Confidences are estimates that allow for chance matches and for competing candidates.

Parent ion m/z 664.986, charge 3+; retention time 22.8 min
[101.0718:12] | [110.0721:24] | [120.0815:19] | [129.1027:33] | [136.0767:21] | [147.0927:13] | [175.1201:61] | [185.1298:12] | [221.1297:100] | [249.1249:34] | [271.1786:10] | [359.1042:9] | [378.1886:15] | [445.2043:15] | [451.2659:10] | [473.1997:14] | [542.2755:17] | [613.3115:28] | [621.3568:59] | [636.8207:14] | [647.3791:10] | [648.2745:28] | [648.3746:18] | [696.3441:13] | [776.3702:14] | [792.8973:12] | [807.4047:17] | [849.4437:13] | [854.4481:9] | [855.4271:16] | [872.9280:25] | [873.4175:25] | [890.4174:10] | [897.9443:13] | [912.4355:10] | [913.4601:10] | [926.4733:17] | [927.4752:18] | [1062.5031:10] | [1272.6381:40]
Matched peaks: 221.1297 [a2] | 175.1201 [y1] | 1272.6381 [y11] | 249.1249 [b2] | 613.3115 [y5] | 872.9280 [y15^2+] | 110.0721 [Imm-H] | 136.0767 [Imm-Y] | 120.0815 [Imm-F] | 542.2755 [y4] | 807.4047 [y14^2+] | 776.3702 [y6] | 473.1997 [internal-MFGH] | 636.8207 [y11^2+] | 696.3441 [y12-H2O^2+] | 185.1298 [internal-LA] | 1062.5031 [y9] | 913.4601 [b8-H2O] | 890.4174 [y7]
Proposed sequence: TFMFGHPLATNYAEHTR - 0.99
Monoisotopic mass: 1991.9312 Da
Matched intensity: 57%
Protein match: Amino acid permease protein (DEACI_1388, A0A8S0X4T0)
Location: 14-30
Species: Acididesulfobacillus acetoxydans
Neutral mass: 1991.936 Da
Residues whose order the peaks leave open: T1-F2, F4-H6, P7-L8, A9-T10, E14-T16

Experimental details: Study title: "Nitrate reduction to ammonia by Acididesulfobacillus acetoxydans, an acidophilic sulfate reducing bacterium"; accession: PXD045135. The biological material was derived from Acididesulfobacillus acetoxydans. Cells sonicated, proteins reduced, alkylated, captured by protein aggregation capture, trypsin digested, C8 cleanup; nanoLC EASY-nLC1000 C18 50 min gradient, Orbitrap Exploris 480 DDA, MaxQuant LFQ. Recorded for this sample: strain: DSM 29876; material: cells; medium: anoxic basal medium with glycerol and yeast extract; time: mid-exponential phase; treatment: nitrate as electron acceptor (20 mM nitrate). Digestion: trypsin. Which instrument and fragmentation? Orbitrap Exploris 480 and HCD.